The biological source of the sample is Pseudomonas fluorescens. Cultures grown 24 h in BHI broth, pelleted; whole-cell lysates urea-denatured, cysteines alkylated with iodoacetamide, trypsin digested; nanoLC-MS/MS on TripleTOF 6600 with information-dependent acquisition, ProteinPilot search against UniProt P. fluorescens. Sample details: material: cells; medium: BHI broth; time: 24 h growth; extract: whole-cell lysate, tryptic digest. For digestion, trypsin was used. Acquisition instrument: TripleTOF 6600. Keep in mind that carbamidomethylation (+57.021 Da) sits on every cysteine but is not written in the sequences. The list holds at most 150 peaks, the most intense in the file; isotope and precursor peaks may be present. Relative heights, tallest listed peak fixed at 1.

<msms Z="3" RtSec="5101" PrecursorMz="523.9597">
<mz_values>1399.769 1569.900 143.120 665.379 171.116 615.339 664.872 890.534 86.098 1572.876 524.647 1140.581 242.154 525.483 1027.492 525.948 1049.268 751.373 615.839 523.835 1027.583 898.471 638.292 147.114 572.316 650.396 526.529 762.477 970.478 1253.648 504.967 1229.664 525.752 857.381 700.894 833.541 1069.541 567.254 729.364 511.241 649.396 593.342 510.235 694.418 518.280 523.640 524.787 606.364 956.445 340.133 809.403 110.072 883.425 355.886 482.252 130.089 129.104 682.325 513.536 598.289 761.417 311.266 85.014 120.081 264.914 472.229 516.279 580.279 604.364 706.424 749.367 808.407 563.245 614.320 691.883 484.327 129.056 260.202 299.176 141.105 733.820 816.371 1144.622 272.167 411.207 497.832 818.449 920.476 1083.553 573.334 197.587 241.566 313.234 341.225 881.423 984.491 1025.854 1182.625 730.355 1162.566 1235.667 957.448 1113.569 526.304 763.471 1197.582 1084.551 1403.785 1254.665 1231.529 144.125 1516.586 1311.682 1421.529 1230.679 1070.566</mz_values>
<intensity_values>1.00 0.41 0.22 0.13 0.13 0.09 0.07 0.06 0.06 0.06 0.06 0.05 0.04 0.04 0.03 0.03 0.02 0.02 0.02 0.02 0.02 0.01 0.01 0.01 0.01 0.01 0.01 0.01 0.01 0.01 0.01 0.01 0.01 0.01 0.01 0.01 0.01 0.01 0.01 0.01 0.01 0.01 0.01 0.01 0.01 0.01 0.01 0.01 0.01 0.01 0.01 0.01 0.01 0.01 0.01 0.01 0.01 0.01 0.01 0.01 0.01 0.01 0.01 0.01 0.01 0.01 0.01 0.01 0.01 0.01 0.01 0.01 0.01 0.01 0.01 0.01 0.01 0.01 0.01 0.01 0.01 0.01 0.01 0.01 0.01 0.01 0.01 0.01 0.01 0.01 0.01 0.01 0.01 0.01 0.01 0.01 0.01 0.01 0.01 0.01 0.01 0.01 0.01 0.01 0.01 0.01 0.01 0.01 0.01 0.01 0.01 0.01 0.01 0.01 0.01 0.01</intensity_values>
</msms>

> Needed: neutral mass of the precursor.
Using (m/z − 1.00728) × 3, the mass is 1568.857 Da.

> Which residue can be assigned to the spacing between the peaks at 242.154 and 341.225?
The peaks are 99.071 apart, matching valine (V) with residue mass 99.068.

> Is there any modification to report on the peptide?
Negative.

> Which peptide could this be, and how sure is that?
GLAVSDHGAIFELIK (99%)

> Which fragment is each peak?
y1 (147.11), y2 (260.20), y5 (649.40), y6 (762.48), y8 (890.53), y9 (1027.58), y11 (1229.66), y11++ (615.34), y12++ (664.87), y13 (1399.77), b2 (171.12), b3 (242.15), b4 (341.23), b9 (808.41), b12 (1197.58), y1-H2O (129.10), y1-NH3 (130.09), y4-H2O (484.33), y12-NH3 (1311.68), y13-NH3++ (691.88), a2 (143.12), precursor-NH3+++ (518.28), L/I immonium (86.10), H immonium (110.07), F immonium (120.08), a2 13C (144.13), y11++ 13C (615.84)